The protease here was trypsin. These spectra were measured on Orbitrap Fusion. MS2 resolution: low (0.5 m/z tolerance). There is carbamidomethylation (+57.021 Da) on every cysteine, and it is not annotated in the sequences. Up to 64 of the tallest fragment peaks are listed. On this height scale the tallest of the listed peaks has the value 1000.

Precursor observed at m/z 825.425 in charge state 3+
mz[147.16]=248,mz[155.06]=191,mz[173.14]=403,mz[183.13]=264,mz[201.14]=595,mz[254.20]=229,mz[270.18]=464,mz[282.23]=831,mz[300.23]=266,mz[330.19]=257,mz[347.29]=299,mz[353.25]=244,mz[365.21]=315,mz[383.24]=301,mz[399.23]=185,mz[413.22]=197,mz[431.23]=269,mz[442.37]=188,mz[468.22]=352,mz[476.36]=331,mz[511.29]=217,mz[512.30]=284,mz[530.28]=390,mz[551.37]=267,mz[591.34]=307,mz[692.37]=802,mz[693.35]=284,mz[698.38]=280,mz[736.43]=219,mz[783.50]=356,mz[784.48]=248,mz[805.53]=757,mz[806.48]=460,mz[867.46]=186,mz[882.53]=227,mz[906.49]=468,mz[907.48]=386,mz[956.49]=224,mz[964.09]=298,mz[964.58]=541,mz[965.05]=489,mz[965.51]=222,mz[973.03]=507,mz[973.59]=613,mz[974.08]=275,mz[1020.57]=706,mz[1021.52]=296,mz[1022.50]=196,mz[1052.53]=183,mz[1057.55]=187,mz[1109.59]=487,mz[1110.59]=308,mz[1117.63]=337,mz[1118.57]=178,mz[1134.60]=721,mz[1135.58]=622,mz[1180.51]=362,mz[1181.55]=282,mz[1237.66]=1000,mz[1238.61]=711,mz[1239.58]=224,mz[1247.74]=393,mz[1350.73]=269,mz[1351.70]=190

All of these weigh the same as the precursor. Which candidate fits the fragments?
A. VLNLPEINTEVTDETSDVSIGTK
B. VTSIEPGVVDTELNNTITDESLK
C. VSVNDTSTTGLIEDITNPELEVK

B, which is VTSIEPGVVDTELNNTITDESLK.

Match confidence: secure
Matched peaks: 147.16 = y1, 173.14 = a2, 183.13 = b2-H2O, 201.14 = b2, 270.18 = b3-H2O, 330.19 = y3-NH3, 347.29 = y3, 383.24 = b4-H2O, 476.36 = y4, 512.30 = b5-H2O, 530.28 = b5, 591.34 = y5, 692.37 = y6, 693.35 = y6 iso1, 783.50 = b8, 805.53 = y7, 806.48 = y7 iso1, 882.53 = b9, 906.49 = y8, 964.09 = y18-H2O^2+, 973.03 = y18^2+, 1020.57 = y9, 1021.52 = y9 iso1, 1134.60 = y10, 1135.58 = y10 iso1, 1247.74 = y11